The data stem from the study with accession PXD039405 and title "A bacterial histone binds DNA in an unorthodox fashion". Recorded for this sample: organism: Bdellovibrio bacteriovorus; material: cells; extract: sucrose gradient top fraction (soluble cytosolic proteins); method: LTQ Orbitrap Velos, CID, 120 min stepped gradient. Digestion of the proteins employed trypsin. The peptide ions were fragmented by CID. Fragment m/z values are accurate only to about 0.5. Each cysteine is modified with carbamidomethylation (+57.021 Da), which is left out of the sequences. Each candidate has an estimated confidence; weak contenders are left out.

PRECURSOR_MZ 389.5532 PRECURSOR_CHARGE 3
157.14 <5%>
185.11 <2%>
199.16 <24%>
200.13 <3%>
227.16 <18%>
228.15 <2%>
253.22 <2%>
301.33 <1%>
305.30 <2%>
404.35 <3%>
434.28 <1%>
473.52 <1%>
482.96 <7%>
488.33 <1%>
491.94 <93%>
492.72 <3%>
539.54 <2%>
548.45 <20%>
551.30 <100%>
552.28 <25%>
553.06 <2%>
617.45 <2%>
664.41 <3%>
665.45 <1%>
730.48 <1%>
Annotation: y5 at 617.45, y6 at 730.48, y8^2+ at 491.94, y9^2+ at 548.45, b2 at 185.11, y8-18^2+ at 482.96, y9-18^2+ at 539.54, a2 at 157.14
Putative peptide: ALDHIEEVIK - firm
Chemical formula: C52H87N13O17 | Calculated monoisotopic mass: 1165.6343 Da | Error: +3.0 ppm | Bonds covered: 4 of 9 | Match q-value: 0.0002 | Source protein: DNA gyrase subunit A (gyrA, A0A150WQX8) | Taxon: Bdellovibrio bacteriovorus | Precursor neutral mass: 1165.638 Da